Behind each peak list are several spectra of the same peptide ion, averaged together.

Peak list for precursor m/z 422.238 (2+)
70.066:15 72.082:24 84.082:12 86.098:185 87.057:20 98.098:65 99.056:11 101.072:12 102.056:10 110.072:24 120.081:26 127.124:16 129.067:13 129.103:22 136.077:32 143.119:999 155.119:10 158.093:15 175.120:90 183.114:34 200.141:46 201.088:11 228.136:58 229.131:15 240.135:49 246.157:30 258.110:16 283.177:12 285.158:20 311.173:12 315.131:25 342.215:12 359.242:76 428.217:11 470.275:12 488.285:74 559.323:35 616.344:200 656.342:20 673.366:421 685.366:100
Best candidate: (cam)-LGGAEIAR, probability 0.99
Modifications: carbamidomethylation on the N-terminus
Share of listed intensity explained: 83%
Bond coverage: 7 of 7
Taxon: Escherichia coli
Fragment ions:
70.066 15 ?
72.082 24 ?
84.082 12 ?
86.098 185 Imm-L/I
87.057 20 ?
98.098 65 ?
99.056 11 ?
101.072 12 GA-CO internal
102.056 10 Imm-E
110.072 24 ?
120.081 26 ?
127.124 16 ?
129.067 13 GA internal
129.103 22 ?
136.077 32 ?
143.119 999 a(1)
155.119 10 ?
158.093 15 y(1)-NH3
175.120 90 y(1)
183.114 34 ?
200.141 46 a(2)
201.088 11 AE internal
228.136 58 b(2)
229.131 15 y(2)-NH3
240.135 49 ?
246.157 30 y(2)
258.110 16 GAE internal
283.177 12 ?
285.158 20 b(3)
311.173 12 ?
315.131 25 GGAE internal
342.215 12 y(3)-NH3
359.242 76 y(3)
428.217 11 ?
470.275 12 y(4)-H2O
488.285 74 y(4)
559.323 35 y(5)
616.344 200 y(6)
656.342 20 y(7)-NH3
673.366 421 y(7)
685.366 100 ?

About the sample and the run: This one is from Escherichia coli. Note that fragmentation was by HCD.